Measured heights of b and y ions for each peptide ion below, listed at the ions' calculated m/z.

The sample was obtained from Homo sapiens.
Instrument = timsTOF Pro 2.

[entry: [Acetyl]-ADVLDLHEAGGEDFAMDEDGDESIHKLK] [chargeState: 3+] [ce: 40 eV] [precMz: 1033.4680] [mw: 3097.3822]
"质荷比","相对强度","归属"
"328.15","15","b3"
"388.29","68","y3"
"427.76","42","y7++"
"441.23","74","b4"
"513.78","100","y9++"
"525.35","83","y4"
"625.29","92","b12++"
"635.82","52","y11++"
"725.47","57","y6"
"806.40","17","b7"
"854.51","57","y7"
"935.45","43","b8"
"1082.48","20","y20++"
"1215.53","75","y22++"
"1249.57","35","b12"
"1270.63","37","y11"
"1272.07","15","y23++"
"1364.60","34","b13"
"1385.65","35","y12"
"1420.10","66","b26++"
"1493.17","92","y27++"
"1511.66","17","b14"
"1582.70","17","b15"
END

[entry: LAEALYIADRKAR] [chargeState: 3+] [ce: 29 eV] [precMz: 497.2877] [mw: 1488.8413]
"质荷比","相对强度","归属"
"246.16","32","y2"
"265.68","18","y4++"
"314.17","23","b3"
"374.25","8","y3"
"385.21","47","b4"
"496.79","65","y8++"
"530.35","23","y4"
"553.33","50","y9++"
"588.85","63","y10++"
"653.37","47","y11++"
"658.37","7","b12++"
"688.89","100","y12++"
"716.42","8","y6"
"829.50","49","y7"
"1105.65","8","y9"
END

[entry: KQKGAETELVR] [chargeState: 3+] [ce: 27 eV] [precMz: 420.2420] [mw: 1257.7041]
"质荷比","相对强度","归属"
"257.16","100","b2"
"274.19","44","y2"
"385.26","28","b3"
"387.27","44","y3"
"442.28","44","b4"
"513.31","10","b5"
"516.31","93","y4"
"617.36","81","y5"
"642.36","27","b6"
"746.40","60","y6"
"874.46","35","y8"
"1002.56","19","y9"
END

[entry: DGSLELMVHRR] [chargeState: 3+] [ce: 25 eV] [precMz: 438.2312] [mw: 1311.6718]
"质荷比","相对强度","归属"
"349.70","19","y5++"
"406.24","23","y6++"
"470.76","100","y7++"
"527.30","33","y8++"
"569.79","33","b10++"
"570.82","40","y9++"
"599.33","36","y10++"
"811.47","6","y6"
END